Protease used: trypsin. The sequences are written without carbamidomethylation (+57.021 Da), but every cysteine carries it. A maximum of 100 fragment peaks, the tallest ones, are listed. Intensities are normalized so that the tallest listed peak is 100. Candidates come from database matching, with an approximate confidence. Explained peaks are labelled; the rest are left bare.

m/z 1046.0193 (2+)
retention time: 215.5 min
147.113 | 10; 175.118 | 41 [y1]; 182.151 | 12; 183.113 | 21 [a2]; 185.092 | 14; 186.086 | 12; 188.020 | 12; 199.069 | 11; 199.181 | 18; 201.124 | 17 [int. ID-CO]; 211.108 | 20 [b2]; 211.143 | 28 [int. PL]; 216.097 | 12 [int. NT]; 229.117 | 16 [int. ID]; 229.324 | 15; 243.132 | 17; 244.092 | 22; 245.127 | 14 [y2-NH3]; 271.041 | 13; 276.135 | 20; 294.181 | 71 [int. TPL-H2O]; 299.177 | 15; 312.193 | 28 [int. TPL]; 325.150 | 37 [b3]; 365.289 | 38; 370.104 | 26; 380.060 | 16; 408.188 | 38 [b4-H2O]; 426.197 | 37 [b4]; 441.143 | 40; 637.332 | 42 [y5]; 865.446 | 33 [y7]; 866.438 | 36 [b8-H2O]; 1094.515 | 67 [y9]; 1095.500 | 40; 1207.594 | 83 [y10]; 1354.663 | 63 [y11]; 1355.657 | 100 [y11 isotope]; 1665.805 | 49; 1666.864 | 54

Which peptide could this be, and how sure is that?
[-17.0265]-QVNTPLTFIDNLDEFVSR (almost certain)